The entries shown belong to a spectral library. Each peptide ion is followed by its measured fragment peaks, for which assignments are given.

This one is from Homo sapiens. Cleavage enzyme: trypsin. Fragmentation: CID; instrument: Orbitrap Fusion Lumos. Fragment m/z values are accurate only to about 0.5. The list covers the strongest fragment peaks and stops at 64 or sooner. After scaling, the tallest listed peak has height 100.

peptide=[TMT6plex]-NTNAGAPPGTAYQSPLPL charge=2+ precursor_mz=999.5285
<758.49, 100> = b6
<1240.68, 89> = y12
<967.60, 36>
<1769.91, 22> = b16
<935.56, 19> = b8-NH3
<1559.77, 15> = b14
<1472.77, 13> = b13
<894.52, 11>
<1181.66, 10> = b11
<747.50, 9>
<885.52, 9>
<1344.72, 8> = b12
<1012.58, 7>
<1241.65, 7> = y12 isotope
<981.63, 7> = a9
<1222.71, 7> = y12-H2O
<876.56, 7>
<439.30, 6> = y4
<634.37, 6>
<526.37, 5> = y5
<817.53, 5> = y7
<1110.65, 5> = b10
<730.42, 4> = a6
<1368.84, 4> = y14
<958.79, 3>
<780.50, 3>
<759.44, 3> = b6 isotope
<633.44, 3>
<630.36, 3> = b4
<968.46, 3>
<888.41, 3> = y8
<966.83, 3>
<746.52, 3>
<757.54, 2>
<699.64, 2>
<654.47, 2> = y6
<687.40, 2> = b5
<1311.72, 2> = y13
<763.57, 2>
<892.34, 2>
<977.91, 2>
<866.57, 2>
<1541.79, 2> = b14-H2O
<745.61, 2>
<1770.89, 2> = b16 isotope
<802.58, 2>
<949.48, 2>
<559.34, 2> = b3
<927.53, 2>
<820.06, 2>
<972.63, 2>
<632.42, 2>
<905.85, 2>
<1560.78, 2> = b14 isotope
<893.54, 2>
<771.43, 2>
<834.56, 2>
<855.43, 2>
<1300.76, 1>
<741.48, 1>
<978.69, 1>
<877.24, 1>
<969.50, 1>
<886.44, 1>
Certainty: firm

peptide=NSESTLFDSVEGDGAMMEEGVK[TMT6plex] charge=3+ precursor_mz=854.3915
<1094.60, 100>
<376.34, 73> = y1
<451.22, 48>
<532.42, 35> = y3
<742.27, 33>
<677.27, 30>
<1045.07, 29>
<1093.89, 26>
<892.72, 26>
<820.15, 24>
<966.49, 22>
<377.31, 22> = y1 isotope
<475.40, 21> = y2
<835.46, 20>
<533.40, 19>
<1085.66, 19>
<790.62, 18> = y5
<661.51, 18> = y4
<1080.58, 17> = b10
<1210.54, 17>
<965.81, 15> = y16++
<822.14, 15>
<837.45, 15>
<791.53, 14>
<819.52, 14>
<1016.17, 14>
<662.44, 13>
<1106.55, 13>
<823.13, 13>
<405.20, 13>
<952.03, 12>
<922.55, 12>
<834.69, 12> = y14++
<1025.67, 11>
<779.43, 11> = b7
<1209.58, 11> = b11
<895.43, 11>
<1211.57, 10>
<894.44, 10> = b8
<833.65, 10>
<821.22, 10>
<741.37, 10> = y12++
<603.49, 10>
<1036.15, 9>
<780.50, 9>
<1081.55, 9> = b10 isotope
<1063.54, 9> = b10-NH3 or y18-H2O++
<690.24, 9>
<632.31, 9> = b6
<921.56, 9> = y6
<1023.20, 8>
<1510.68, 8>
<1044.23, 8> = b20++
<1062.45, 8> = b10-H2O
<951.38, 8>
<331.24, 8> = b3
<845.89, 8>
<762.46, 8> = b7-NH3
<1511.69, 8>
<1117.06, 7>
<755.73, 7> = b15++
<633.36, 7>
<678.03, 7>
<743.11, 7>
Certainty: firm